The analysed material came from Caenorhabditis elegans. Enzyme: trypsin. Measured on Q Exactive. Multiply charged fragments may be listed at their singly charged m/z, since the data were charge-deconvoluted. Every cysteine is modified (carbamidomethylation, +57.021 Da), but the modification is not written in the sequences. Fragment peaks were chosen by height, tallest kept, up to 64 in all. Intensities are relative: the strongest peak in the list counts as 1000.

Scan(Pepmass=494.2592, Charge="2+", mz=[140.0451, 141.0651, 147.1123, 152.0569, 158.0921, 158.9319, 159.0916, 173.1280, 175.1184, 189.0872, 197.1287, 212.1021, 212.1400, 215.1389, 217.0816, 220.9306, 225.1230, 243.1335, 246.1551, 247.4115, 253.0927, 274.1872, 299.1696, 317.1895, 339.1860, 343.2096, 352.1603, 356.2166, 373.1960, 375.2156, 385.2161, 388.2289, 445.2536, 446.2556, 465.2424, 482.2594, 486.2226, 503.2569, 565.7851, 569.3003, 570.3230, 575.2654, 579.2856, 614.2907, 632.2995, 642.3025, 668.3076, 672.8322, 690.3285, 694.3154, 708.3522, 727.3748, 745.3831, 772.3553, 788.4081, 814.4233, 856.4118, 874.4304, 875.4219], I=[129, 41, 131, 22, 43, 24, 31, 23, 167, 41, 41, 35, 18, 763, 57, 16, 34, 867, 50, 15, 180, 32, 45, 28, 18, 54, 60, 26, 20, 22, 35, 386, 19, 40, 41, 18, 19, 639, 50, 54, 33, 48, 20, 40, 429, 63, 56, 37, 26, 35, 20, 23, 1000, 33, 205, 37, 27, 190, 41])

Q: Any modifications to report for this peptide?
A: Modified: yes (deamidation on N5).

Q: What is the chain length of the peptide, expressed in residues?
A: 9 amino acid residues.

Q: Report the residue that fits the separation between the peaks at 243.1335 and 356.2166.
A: The observed gap, 113.0831, agrees with the residue mass of leucine or isoleucine (L/I), 113.0841.

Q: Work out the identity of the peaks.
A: 745.3831 -> y7, 243.1335 -> b2, 215.1389 -> a2, 503.2569 -> y5, 632.2995 -> y6, 388.2289 -> y4, 874.4304 -> y8, 175.1184 -> y1, 246.1551 -> y2, 158.0921 -> y1-NH3, 614.2907 -> y6-H2O, 225.1230 -> b2-H2O, 317.1895 -> y3, 856.4118 -> y8-H2O, 356.2166 -> b3, 727.3748 -> y7-H2O, 373.1960 -> y7^2

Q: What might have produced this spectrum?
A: IELEN[+0.9840]AAAR
Reliability: 99%